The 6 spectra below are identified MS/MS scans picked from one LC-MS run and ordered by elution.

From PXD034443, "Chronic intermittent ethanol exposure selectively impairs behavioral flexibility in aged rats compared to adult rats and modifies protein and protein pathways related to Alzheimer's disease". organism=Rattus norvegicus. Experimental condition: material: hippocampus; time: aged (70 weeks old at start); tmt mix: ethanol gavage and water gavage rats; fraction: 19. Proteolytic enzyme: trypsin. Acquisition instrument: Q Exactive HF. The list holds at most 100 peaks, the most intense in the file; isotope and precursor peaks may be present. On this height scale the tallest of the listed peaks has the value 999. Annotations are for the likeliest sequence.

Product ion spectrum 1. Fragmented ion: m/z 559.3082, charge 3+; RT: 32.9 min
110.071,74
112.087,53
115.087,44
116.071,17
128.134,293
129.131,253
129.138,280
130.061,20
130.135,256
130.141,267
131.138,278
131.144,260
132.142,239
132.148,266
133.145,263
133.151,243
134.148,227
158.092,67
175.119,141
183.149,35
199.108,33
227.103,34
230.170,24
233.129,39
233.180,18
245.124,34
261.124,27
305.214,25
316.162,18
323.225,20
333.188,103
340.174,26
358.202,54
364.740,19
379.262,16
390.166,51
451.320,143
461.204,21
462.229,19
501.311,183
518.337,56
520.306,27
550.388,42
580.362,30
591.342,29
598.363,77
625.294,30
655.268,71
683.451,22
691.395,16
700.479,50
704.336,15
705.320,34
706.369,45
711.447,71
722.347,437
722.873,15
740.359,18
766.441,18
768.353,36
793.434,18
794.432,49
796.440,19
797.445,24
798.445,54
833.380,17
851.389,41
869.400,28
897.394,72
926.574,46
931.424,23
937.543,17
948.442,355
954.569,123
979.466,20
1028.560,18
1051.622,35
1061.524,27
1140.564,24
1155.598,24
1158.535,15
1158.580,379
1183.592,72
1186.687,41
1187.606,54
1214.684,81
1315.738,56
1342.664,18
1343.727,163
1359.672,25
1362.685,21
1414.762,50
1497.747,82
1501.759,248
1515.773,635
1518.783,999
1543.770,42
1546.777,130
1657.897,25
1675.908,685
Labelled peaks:
112.087	R-NH3 immonium
128.134	reporter ion
129.131	reporter ion
129.138	reporter ion
130.135	reporter ion
130.141	reporter ion
131.138	reporter ion
131.144	reporter ion
132.142	reporter ion
132.148	reporter ion
133.145	reporter ion
133.151	reporter ion
134.148	reporter ion
158.092	y1-NH3
175.119	y1
245.124	y2-NH3
305.214	tag ion
316.162	y3-NH3
333.188	y3
364.740	b4(2+)
390.166	int. EPY
461.204	int. PYEA
462.229	y4
501.311	b2-NH3
518.337	b2
598.363	b3-NH3
625.294	y5
704.336	y6-H2O
705.320	y6-NH3
711.447	b4-NH3
722.347	y6
833.380	y7-H2O
851.389	y7
926.574	a6
937.543	b6-NH3
948.442	y8
954.569	b6
1051.622	b7
1061.524	y9
1140.564	y10-H2O
1158.580	y10
1186.687	a8
1214.684	b8
1315.738	a9
1343.727	b9
1414.762	b10
1675.908	prec
Assignment: (+304.21)-GRPLPEPYEASR, 99%

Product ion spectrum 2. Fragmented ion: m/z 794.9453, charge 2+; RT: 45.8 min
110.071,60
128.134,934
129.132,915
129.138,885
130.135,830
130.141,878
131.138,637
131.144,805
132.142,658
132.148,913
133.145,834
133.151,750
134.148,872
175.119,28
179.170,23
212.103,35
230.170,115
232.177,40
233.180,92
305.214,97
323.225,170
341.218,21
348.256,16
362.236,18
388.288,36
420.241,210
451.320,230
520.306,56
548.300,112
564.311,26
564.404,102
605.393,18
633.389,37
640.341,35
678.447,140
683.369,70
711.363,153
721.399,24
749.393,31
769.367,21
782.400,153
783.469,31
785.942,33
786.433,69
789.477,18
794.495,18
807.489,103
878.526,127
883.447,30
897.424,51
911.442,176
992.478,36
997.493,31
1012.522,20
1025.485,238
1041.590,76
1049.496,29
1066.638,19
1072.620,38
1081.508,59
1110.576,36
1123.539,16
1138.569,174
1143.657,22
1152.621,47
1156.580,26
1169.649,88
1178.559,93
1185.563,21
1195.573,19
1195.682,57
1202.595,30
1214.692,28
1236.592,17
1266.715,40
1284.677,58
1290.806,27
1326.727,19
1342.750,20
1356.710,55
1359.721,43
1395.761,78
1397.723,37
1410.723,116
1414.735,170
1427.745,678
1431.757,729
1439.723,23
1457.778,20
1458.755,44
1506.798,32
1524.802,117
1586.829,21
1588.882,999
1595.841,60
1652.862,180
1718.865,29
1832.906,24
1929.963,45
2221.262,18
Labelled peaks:
128.134	reporter ion
129.132	reporter ion
129.138	reporter ion
130.135	reporter ion
130.141	reporter ion
131.138	reporter ion
131.144	reporter ion
132.142	reporter ion
132.148	reporter ion
133.145	reporter ion
133.151	reporter ion
134.148	reporter ion
305.214	tag ion
420.241	b1
451.320	y1
520.306	a2
548.300	b2
564.404	y2
678.447	y3
683.369	a3
711.363	b3
782.400	b4
785.942	prec-H2O(2+)
786.433	prec-NH3(2+)
789.477	y4-H2O
807.489	y4
878.526	y5
883.447	a5
911.442	b5
997.493	a6
1025.485	b6
1041.590	y6
1110.576	a7
1138.569	b7
1152.621	y7-NH3
1169.649	y7
1588.882	prec
Assignment: (+304.21)-DQYAENLK(+304.21), 99%

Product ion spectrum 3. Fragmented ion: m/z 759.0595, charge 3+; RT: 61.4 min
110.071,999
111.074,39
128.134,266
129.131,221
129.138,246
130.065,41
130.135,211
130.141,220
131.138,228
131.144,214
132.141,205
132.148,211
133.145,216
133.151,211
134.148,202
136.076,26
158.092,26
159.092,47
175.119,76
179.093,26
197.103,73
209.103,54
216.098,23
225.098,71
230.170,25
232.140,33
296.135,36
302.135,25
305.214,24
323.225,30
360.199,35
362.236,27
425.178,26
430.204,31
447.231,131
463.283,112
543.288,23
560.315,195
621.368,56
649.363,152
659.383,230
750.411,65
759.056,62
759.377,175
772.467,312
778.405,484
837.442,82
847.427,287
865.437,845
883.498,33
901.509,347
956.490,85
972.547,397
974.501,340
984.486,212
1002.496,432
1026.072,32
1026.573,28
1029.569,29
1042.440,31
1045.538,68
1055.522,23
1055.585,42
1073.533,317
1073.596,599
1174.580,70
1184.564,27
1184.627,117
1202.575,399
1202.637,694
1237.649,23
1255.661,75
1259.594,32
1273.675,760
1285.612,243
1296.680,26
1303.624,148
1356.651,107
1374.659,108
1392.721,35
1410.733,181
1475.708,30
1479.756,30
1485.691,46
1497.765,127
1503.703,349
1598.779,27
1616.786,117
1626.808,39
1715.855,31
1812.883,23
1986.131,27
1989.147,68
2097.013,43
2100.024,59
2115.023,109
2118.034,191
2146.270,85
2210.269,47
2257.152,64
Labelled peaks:
110.071	H immonium
111.074	H immonium 13C
128.134	reporter ion
129.131	reporter ion
129.138	reporter ion
130.135	reporter ion
130.141	reporter ion
131.138	reporter ion
131.144	reporter ion
132.141	reporter ion
132.148	reporter ion
133.145	reporter ion
133.151	reporter ion
134.148	reporter ion
158.092	y1-NH3
159.092	W immonium
175.119	y1
197.103	int. SH-CO
209.103	int. HA
216.098	int. SQ
225.098	int. SH
232.140	y2
296.135	int. SHA
302.135	int. AET
305.214	tag ion
360.199	y3
362.236	b1
425.178	int. ESHA
430.204	y4-NH3
447.231	y4
463.283	b2
543.288	y5-NH3
560.315	y5
621.368	a3
649.363	b3
659.383	y6
750.411	a4
759.056	prec(3+)
772.467	y7
778.405	b4
837.442	a5
847.427	b5-H2O
865.437	b5
883.498	y8-H2O
901.509	y8
972.547	y9
974.501	a6
984.486	b6-H2O
1002.496	b6
1045.538	a7
1055.522	b7-H2O
1055.585	y10-H2O
1073.533	b7
1073.596	y10
1174.580	a8
1184.564	b8-H2O
1184.627	y11-H2O
1202.575	b8
1202.637	y11
1255.661	y12-H2O
1273.675	y12
1285.612	b9-H2O
1303.624	b9
1356.651	b10-H2O
1374.659	b10
1392.721	y13-H2O
1410.733	y13
1475.708	a11
1479.756	y14-H2O
1485.691	b11-H2O
1497.765	y14
1503.703	b11
1598.779	b12-H2O
1616.786	b12
1626.808	y15
1715.855	b13
1812.883	y16
Assignment: (+304.21)-GTWESHAETAELVLSQGR, 99%

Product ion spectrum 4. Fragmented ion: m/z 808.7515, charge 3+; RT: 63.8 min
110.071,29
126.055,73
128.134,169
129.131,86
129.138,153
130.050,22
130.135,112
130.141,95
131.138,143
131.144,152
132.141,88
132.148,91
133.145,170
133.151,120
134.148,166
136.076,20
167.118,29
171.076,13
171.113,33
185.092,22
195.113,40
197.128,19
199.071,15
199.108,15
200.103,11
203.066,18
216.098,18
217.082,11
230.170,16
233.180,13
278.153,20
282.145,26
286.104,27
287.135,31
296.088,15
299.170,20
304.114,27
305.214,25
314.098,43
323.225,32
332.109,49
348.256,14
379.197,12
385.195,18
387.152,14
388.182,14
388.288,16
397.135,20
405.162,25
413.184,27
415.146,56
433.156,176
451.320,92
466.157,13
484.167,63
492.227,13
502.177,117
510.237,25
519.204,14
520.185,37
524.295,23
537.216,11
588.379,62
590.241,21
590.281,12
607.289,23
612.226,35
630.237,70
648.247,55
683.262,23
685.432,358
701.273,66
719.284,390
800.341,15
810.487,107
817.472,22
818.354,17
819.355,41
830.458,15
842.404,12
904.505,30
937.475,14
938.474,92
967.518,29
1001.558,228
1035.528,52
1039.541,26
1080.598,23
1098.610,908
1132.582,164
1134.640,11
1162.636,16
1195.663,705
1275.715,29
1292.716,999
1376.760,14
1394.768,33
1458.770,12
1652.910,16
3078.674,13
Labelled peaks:
110.071	H immonium
128.134	reporter ion
129.131	reporter ion
129.138	reporter ion
130.135	reporter ion
130.141	reporter ion
131.138	reporter ion
131.144	reporter ion
132.141	reporter ion
132.148	reporter ion
133.145	reporter ion
133.151	reporter ion
134.148	reporter ion
199.071	b2-H2O
217.082	b2
282.145	int. PPS
287.135	int. SQA
299.170	int. QAV
304.114	a3
305.214	tag ion
314.098	b3-H2O
332.109	b3
379.197	int. PPPS
388.182	int. TSQA
405.162	a4
413.184	int. PPSM
415.146	b4-H2O
433.156	b4
451.320	y1
502.177	b5-H2O
510.237	int. PPPSM
520.185	b5
588.379	y2
607.289	int. PPPPSM
630.237	b6-H2O
648.247	b6
685.432	y3
701.273	b7-H2O
719.284	b7
800.341	b8-H2O
818.354	b8
Assignment: (+42.01)-SSDTSQAVITTPPPPSMPHK(+304.21), 99%

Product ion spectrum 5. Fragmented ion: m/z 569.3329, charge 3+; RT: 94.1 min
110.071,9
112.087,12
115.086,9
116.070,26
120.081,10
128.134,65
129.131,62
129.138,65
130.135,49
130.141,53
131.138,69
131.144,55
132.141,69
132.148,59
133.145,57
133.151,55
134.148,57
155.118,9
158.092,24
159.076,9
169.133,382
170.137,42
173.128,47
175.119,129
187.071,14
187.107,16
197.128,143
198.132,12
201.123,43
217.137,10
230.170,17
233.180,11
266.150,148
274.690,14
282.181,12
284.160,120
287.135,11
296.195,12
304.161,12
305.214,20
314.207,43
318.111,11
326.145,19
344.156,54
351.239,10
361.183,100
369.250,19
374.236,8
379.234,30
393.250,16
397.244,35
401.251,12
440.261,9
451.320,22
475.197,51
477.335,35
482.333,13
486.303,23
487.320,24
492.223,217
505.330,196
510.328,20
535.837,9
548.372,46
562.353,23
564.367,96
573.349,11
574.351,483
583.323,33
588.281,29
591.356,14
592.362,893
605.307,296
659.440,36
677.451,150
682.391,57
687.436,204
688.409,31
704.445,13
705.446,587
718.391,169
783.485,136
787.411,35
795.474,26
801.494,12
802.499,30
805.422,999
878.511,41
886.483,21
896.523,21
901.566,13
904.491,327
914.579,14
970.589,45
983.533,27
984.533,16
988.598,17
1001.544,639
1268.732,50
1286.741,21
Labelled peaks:
112.087	R-NH3 immonium
128.134	reporter ion
129.131	reporter ion
129.138	reporter ion
130.135	reporter ion
130.141	reporter ion
131.138	reporter ion
131.144	reporter ion
132.141	reporter ion
132.148	reporter ion
133.145	reporter ion
133.151	reporter ion
134.148	reporter ion
158.092	y1-NH3
159.076	int. GE-CO
169.133	int. PV-CO
170.137	int. PV-CO 13C
173.128	int. LS-CO
175.119	y1
187.071	int. GE
187.107	int. VS
197.128	int. PV
198.132	int. PV 13C
201.123	int. LS
266.150	int. PVS-H2O
284.160	int. PVS
287.135	y2-NH3
296.195	int. LSI-H2O
304.161	y2
305.214	tag ion
314.207	int. LSI
318.111	int. MGE
344.156	y3-NH3
361.183	y3
397.244	int. SIPV
475.197	y4-NH3
477.335	a2
487.320	b2-H2O
492.223	y4
505.330	b2
510.328	int. PVSLL
564.367	a3
574.351	b3-H2O
588.281	y5-NH3
592.362	b3
605.307	y5
677.451	a4
687.436	b4-H2O
705.446	b4
718.391	y6
787.411	y7-H2O
802.499	b5
805.422	y7
886.483	y8-H2O
901.566	b6
904.491	y8
970.589	b7-H2O
983.533	y9-H2O
984.533	y9-H2O 13C
988.598	b7
1001.544	y9
Assignment: (+304.21)-SLSIPVSLLMGER, 99%

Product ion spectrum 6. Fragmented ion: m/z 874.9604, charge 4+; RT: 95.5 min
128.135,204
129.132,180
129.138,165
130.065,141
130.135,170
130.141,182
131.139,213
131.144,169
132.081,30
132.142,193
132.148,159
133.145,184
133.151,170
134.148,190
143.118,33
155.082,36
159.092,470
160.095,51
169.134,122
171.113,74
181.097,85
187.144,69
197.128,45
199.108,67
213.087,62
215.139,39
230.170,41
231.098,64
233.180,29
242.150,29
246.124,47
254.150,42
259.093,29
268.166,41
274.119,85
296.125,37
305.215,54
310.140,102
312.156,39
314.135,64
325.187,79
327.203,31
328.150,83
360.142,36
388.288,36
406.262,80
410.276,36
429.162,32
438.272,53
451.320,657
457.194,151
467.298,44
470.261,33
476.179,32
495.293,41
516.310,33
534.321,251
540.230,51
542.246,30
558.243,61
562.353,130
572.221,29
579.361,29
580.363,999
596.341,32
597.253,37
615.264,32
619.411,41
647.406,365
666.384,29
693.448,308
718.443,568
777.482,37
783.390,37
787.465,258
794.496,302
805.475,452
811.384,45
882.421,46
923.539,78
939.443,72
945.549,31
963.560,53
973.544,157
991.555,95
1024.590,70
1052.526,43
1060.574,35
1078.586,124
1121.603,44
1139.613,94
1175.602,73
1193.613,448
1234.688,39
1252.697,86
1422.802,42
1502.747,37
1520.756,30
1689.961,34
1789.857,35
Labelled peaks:
128.135	reporter ion
129.132	reporter ion
129.138	reporter ion
130.135	reporter ion
130.141	reporter ion
131.139	reporter ion
131.144	reporter ion
132.142	reporter ion
132.148	reporter ion
133.145	reporter ion
133.151	reporter ion
134.148	reporter ion
143.118	int. VA-CO
155.082	int. GP
159.092	W immonium
160.095	W immonium 13C
169.134	int. PV-CO
171.113	int. VA
181.097	int. PT-H2O
187.144	int. TL-CO
197.128	int. PV
199.108	int. PT
213.087	int. DP
215.139	int. TL
231.098	int. TE
242.150	int. QL
246.124	int. SW-CO
254.150	int. GPV
259.093	int. EE
268.166	int. PVA
274.119	int. SW
296.125	int. DPT-H2O
305.215	tag ion
310.140	int. PTE-H2O
314.135	int. DPT
325.187	int. GPVA
328.150	int. PTE
360.142	int. TEE
406.262	b1
438.272	int. PVAGI
451.320	y1
457.194	int. PTEE
476.179	int. SWSD
516.310	b2-H2O
534.321	b2
558.243	int. PTEET
562.353	y2-H2O
580.363	y2
615.264	int. PTEETG
619.411	a3
647.406	b3
693.448	y3
718.443	b4
777.482	a5
787.465	b5-H2O
794.496	y4
805.475	b5
923.539	y5
963.560	a6
973.544	b6-H2O
991.555	b6
1024.590	y6
1060.574	b7-H2O
1078.586	b7
1121.603	y7-H2O
1139.613	y7
1175.602	b8-H2O
1193.613	b8
1234.688	y8-H2O
1252.697	y8
1422.802	y10
1502.747	b11-H2O
1520.756	b11
1689.961	y13
1789.857	b14-H2O
Assignment: (+304.21)-TQLASWSDPTEETGPVAGILDTETLEK(+304.21), 99%